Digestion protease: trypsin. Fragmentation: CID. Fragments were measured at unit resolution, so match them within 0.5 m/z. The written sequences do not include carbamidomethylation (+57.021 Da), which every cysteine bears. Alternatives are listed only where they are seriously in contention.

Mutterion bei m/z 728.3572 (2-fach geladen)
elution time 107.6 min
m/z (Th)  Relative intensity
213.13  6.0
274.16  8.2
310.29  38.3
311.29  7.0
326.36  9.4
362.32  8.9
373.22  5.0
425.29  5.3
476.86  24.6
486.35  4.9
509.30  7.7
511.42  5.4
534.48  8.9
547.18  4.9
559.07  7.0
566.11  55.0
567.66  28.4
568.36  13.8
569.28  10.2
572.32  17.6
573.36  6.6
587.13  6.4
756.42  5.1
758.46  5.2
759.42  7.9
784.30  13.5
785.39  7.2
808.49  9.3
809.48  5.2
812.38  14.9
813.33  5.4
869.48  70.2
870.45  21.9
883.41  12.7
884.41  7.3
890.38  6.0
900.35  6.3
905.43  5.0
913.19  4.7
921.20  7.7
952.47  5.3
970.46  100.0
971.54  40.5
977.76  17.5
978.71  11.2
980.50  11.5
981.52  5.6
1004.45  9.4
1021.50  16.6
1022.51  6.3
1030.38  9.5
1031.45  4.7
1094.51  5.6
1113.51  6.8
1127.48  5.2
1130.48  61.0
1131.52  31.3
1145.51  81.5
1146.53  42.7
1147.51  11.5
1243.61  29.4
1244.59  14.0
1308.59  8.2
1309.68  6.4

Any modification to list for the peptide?
No.

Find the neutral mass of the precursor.
It is 1454.700 Da, since (m/z − 1.00728) × 2 gives that value.

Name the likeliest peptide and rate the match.
VLLCTGDMGFGSAK
Confidence: very high

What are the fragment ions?
* 362.32 = y4
* 509.30 = y5
* 812.38 = y8
* 869.48 = y9
* 970.46 = y10
* 1130.48 = y11
* 566.11 = y11^2
* 1243.61 = y12
* 213.13 = b2
* 326.36 = b3
* 486.35 = b4
* 759.42 = b7
* 890.38 = b8
* 1094.51 = b10
* 952.47 = y10-H2O
* 476.86 = y10-H2O^2
* 1113.51 = y11-NH3
* 813.33 = y8+i
* 870.45 = y9+i
* 971.54 = y10+i
* 1131.52 = y11+i
* 1244.59 = y12+i

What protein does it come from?
Serine--tRNA ligase (serS, Q6MRK1, Bdellovibrio bacteriovorus), residues 327 to 340.

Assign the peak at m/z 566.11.
What appears at m/z 566.11 is y11^2, namely the last 11 residues (CTGDMGFGSAK), charge 2+.

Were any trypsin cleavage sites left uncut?
Missed cleavages: none.

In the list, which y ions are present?
y4, y5, y8, y9, y10, y11 and y12.